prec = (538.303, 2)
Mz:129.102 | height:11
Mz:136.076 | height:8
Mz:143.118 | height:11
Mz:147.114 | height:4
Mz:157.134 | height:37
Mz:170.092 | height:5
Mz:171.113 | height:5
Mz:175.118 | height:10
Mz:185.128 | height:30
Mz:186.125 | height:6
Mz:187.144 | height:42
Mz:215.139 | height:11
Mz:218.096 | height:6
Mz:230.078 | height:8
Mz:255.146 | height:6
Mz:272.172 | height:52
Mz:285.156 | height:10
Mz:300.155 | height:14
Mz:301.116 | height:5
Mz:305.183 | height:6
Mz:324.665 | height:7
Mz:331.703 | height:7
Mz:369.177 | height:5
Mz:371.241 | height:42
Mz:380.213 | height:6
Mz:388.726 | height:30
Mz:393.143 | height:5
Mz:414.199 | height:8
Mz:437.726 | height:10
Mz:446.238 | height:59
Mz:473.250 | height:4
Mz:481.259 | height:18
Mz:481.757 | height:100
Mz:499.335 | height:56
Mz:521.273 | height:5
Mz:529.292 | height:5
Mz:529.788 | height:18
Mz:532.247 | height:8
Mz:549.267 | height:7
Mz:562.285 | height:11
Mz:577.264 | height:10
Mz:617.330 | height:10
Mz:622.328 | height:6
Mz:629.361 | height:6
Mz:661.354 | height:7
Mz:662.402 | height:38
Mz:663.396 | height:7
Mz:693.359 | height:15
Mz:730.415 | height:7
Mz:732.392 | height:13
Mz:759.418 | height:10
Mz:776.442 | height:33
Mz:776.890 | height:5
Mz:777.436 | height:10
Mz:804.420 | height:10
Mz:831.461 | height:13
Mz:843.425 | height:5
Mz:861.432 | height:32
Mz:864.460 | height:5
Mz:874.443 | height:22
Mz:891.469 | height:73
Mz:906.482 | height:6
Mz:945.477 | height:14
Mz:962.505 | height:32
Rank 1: LADNYKVPR (confidence 90%)
Monoisotopic mass: 1074.5822 Da; Matched intensity: 70%; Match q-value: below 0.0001; Source protein: Elongation factor G (fusA, F0REZ0); Location: 133-141; Precursor neutral mass: 1074.591 Da
Peak identities: 175.12 (y1), 272.17 (y2), 371.24 (y3), 499.34 (y4), 662.40 (y5), 331.70 (y5^2), 776.44 (y6), 388.73 (y6^2), 891.47 (y7), 446.24 (y7^2), 962.51 (y8), 481.76 (y8^2), 185.13 (b2), 300.16 (b3), 414.20 (b4), 577.26 (b5), 804.42 (b7), 255.15 (y2-NH3), 759.42 (y6-NH3), 380.21 (y6-NH3^2), 874.44 (y7-NH3), 437.73 (y7-NH3^2), 945.48 (y8-NH3), 157.13 (a2), 549.27 (a5), 529.29 (prec-H2O^2), 529.79 (prec-NH3^2), 230.08 (int(DN)), 301.12 (int(ADN)), 393.14 (int(DNY)), 136.08 (imm. Y)
Another precursor seems to contribute: TIEAVAADGTK [z=2] - 147.11 (y1), 215.14 (b2), 305.18 (y3), 562.29 (y6), 661.35 (y7), 732.39 (y8), 861.43 (y9)

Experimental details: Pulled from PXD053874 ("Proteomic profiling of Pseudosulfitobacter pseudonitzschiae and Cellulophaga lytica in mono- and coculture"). Species listed for the study: Cellulophaga lytica and Pseudosulfitobacter pseudonitzschiae. Digestion protease: trypsin. MS instrument: Orbitrap Exploris 480 | fragmentation: HCD.